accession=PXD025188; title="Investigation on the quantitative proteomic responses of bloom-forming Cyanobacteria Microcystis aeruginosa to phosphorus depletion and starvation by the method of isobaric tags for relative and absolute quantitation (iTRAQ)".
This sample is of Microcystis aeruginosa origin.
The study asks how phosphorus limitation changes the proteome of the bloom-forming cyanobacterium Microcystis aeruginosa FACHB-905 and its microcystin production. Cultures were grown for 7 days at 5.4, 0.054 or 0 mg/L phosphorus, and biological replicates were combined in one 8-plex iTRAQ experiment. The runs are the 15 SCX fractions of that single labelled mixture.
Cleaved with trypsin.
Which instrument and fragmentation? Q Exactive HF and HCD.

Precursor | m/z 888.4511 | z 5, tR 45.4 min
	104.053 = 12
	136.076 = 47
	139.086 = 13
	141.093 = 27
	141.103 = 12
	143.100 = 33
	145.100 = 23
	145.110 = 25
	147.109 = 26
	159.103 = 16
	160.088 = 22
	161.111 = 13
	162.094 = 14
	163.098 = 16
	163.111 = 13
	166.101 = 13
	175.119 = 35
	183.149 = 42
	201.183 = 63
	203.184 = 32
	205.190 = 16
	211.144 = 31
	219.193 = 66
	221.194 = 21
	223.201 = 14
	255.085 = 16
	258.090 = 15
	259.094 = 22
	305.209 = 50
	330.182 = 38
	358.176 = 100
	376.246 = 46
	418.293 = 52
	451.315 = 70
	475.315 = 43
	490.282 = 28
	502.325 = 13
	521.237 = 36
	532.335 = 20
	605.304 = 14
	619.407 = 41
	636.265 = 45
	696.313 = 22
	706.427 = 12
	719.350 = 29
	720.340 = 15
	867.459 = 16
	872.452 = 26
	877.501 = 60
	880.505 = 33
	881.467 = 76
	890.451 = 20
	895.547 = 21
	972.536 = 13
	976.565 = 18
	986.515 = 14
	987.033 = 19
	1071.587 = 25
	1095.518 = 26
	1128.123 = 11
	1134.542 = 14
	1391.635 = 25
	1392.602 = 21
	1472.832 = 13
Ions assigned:
ion	m/z
y1 +R	175.119
y4 +LAM	490.282
y5 +D	605.304
y6 +N	719.350
y10	1134.542
y12 +PC(cam)	1391.635
y12(2+)	696.313
b1 +(itraq8)-A	376.246
b2 +V	475.315
b3 +G	532.335
b8	1095.518
b11(2+) +FSK(itraq8)	881.467
b15(2+)	1071.587
b16(2+) +I	1128.123
b11-18(2+)	872.452
immonium M	104.053
cleaved tag	305.209
Best candidate: (itraq8)-AVGFGDEDFSK(itraq8)PIIGIAN(deam)GFSTITPC(cam)NMGINDLAMR
Confidence: 0.70
Other contenders: (itraq8)-AVGFGDEDFSK(itraq8)PIIGIANGFSTITPC(cam)NMGINDLAMR via the M+1 peak [0.15]; other [0.15]
Either deamidation, or the instrument picked a heavier isotope.
Protein match: Dihydroxy-acid dehydratase (ilvD, B0JJP7)
Species: Microcystis aeruginosa